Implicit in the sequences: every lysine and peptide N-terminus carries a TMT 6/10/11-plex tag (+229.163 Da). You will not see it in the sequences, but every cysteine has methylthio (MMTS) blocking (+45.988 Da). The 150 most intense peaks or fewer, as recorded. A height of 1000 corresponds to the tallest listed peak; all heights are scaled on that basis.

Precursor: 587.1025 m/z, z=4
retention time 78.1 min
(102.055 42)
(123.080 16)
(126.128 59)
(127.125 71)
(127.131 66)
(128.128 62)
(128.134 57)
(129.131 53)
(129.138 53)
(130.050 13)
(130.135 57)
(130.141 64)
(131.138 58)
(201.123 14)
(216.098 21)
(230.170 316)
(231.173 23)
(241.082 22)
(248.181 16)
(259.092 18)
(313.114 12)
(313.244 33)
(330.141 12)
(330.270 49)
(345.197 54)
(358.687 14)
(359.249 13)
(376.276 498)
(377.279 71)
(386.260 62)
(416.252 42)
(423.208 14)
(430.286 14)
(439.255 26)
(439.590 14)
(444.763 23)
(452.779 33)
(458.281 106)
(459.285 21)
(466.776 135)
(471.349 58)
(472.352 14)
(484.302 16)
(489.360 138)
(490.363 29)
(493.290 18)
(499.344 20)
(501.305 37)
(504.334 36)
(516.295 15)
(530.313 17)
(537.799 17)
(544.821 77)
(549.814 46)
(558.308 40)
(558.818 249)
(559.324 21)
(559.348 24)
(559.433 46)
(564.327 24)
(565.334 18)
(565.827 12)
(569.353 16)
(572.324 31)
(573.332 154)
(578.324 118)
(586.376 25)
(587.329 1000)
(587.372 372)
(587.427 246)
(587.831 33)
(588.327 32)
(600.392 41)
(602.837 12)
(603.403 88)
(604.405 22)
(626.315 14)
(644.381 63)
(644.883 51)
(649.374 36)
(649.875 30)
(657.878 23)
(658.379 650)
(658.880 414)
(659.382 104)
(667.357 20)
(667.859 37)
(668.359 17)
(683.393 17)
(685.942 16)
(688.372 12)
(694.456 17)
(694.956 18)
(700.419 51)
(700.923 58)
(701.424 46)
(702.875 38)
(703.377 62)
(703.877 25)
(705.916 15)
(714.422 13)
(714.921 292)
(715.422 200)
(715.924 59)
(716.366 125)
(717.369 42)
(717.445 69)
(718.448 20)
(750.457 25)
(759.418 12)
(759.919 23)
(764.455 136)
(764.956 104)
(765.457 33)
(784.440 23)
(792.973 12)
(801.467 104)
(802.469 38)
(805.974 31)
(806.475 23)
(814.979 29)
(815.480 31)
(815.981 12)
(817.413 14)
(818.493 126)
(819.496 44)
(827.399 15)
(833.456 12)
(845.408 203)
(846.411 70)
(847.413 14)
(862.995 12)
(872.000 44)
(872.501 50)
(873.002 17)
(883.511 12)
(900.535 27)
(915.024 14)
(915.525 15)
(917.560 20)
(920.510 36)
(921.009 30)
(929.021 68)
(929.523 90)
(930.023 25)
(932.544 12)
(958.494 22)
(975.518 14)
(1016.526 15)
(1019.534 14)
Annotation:
376.28,y1
489.36,y2
603.40,y3
717.45,y4
818.49,y5
917.56,y6
694.46,y8^2
345.20,b1
458.28,b2
716.37,b4
845.41,b5
958.49,b6
658.38,b7^2
714.92,b8^2
764.46,b9^2
814.98,b10^2
872.00,b11^2
929.02,b12^2
359.25,y1-NH3
471.35,y2-H2O
700.42,y4-NH3
801.47,y5-NH3
900.54,y6-NH3
685.94,y8-NH3^2
827.40,b5-H2O
649.37,b7-H2O^2
705.92,b8-H2O^2
805.97,b10-H2O^2
863.00,b11-H2O^2
920.51,b12-NH3^2
430.29,a2
688.37,a4
817.41,a5
201.12,VT internal
216.10,TN internal
241.08,EE-H2O internal
259.09,EE internal
330.14,TNN internal
600.39,ELK internal
102.06,imm. E
230.17,tag ion
126.13,reporter ion
127.13,reporter ion
127.13,reporter ion
128.13,reporter ion
128.13,reporter ion
129.13,reporter ion
129.14,reporter ion
130.14,reporter ion
130.14,reporter ion
131.14,reporter ion
231.17,tag ion 13C
377.28,y1 13C
459.29,b2 13C
472.35,y2-H2O 13C
490.36,y2 13C
604.41,y3 13C
649.88,b7-H2O^2 13C
658.88,b7^2 13C
659.38,b7^2 13C2
694.96,y8^2 13C
701.42,y4-NH3 13C
715.42,b8^2 13C
715.92,b8^2 13C2
717.37,b4 13C
718.45,y4 13C
764.96,b9^2 13C
765.46,b9^2 13C2
802.47,y5-NH3 13C
806.48,b10-H2O^2 13C
815.48,b10^2 13C
815.98,b10^2 13C2
819.50,y5 13C
846.41,b5 13C
847.41,b5 13C2
872.50,b11^2 13C
873.00,b11^2 13C2
921.01,b12-NH3^2 13C
929.52,b12^2 13C
930.02,b12^2 13C2
First choice: DLEEELKIVTNNLK
Probability: 0.99
Share of listed intensity explained: 60% | Cleavages seen: 12 of 13 | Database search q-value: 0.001 | Specificity: one end was not made by the enzyme | Order not fixed by the main ion series: none

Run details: The sample was obtained from Mus musculus. Recorded for this sample: strain: C57BL/6J; material: quadriceps muscle; extract: TiO2 phosphopeptide enrichment (acetyl-lysine flow-through); sex: male; mixed groups: young, aged, aged + Corylin, pooled reference. Digestion of the proteins employed trypsin. Instrument of acquisition: Orbitrap Fusion Lumos.